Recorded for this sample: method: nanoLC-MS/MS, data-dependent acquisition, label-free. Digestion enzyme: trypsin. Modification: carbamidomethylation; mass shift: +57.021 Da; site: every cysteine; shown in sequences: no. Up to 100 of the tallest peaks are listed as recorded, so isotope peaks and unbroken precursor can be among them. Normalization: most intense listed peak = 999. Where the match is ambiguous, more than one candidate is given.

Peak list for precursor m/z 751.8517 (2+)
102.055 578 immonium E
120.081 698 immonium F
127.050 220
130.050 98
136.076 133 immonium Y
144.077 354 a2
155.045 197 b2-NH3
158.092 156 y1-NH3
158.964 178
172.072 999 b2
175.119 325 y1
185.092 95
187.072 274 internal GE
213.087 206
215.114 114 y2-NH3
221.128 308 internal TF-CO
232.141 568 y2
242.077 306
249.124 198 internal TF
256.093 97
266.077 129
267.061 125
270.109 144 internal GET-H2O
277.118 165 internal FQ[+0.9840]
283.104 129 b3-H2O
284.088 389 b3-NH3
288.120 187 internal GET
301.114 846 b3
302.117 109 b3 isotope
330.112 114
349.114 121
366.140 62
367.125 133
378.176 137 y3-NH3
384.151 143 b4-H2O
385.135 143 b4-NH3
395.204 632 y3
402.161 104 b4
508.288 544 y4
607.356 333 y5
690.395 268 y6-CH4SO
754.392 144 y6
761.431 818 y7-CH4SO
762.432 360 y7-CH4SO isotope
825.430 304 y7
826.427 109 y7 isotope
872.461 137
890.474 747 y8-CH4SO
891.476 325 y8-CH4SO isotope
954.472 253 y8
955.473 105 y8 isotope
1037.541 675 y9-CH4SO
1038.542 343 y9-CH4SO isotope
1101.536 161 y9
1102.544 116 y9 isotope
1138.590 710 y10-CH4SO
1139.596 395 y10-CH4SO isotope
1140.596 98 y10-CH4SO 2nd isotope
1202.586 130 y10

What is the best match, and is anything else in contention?
NGETFQ[+0.9840]AM[+15.9949]VLYGR (99%)